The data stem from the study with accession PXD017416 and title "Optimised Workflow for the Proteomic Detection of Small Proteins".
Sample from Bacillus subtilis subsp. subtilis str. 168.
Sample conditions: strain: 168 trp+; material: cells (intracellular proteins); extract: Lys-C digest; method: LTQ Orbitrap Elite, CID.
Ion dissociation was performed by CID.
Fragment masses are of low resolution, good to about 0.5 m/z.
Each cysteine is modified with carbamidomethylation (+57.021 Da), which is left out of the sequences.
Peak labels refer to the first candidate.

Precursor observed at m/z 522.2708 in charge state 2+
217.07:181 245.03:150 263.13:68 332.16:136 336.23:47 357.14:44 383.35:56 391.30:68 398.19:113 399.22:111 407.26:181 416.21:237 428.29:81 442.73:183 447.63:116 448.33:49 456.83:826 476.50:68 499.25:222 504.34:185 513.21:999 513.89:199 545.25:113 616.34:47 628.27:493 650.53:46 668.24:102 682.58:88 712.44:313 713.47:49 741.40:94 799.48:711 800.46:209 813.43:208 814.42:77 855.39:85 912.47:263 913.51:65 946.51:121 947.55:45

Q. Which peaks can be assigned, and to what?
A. 416.21 y4 | 545.25 y5 +E | 616.34 y6 +A | 428.29 b4 | 499.25 b5 +A | 628.27 b6 +E | 741.40 b7 +L | 855.39 b8 +N | 912.47 b9 +G | 398.19 y4-H2O | 513.21 prec-H2O++ | 913.51 b9 iso1

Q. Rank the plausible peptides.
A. AVEQAELNGL
Match probability: 99%
Other contenders: none found

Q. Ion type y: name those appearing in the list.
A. y4, y5 and y6.

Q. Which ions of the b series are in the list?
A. b4, b5, b6, b7, b8 and b9.